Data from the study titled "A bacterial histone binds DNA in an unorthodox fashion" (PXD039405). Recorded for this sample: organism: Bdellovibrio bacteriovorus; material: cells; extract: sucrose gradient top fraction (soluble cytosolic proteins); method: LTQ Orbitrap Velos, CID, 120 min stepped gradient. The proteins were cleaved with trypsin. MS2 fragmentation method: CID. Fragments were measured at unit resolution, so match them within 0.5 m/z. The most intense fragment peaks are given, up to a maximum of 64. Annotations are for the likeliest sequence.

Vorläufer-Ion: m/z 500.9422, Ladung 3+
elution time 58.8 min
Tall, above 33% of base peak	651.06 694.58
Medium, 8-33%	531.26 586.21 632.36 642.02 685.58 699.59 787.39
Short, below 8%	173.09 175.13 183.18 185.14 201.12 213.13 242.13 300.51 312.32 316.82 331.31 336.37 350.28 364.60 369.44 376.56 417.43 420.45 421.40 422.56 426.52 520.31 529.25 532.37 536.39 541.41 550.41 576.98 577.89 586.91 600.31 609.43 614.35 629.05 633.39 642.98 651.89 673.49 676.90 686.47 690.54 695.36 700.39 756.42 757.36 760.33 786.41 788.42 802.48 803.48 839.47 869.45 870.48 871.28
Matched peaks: 331.31 is y3 | 531.26 is y5 | 632.36 is y6 | 316.82 is y6(2+) | 802.48 is y8 | 651.06 is y12(2+) | 694.58 is y13(2+) | 201.12 is b2 | 600.31 is b5 | 699.59 is b6 | 756.42 is b7 | 869.45 is b8 | 550.41 is b10(2+) | 642.02 is y12-18(2+) | 685.58 is y13-18(2+) | 541.41 is b10-18(2+) | 576.98 is b11-18(2+) | 586.21 is y11(2+) or b11(2+) | 532.37 is y5 isotope | 633.39 is y6 isotope | 700.39 is b6 isotope | 757.36 is b7 isotope | 803.48 is y8 isotope | 870.48 is b8 isotope
First choice: ISENRVGLTEAGVR
How sure: 0.50
Competing matches: ISENRVGITEAGVR, 0.50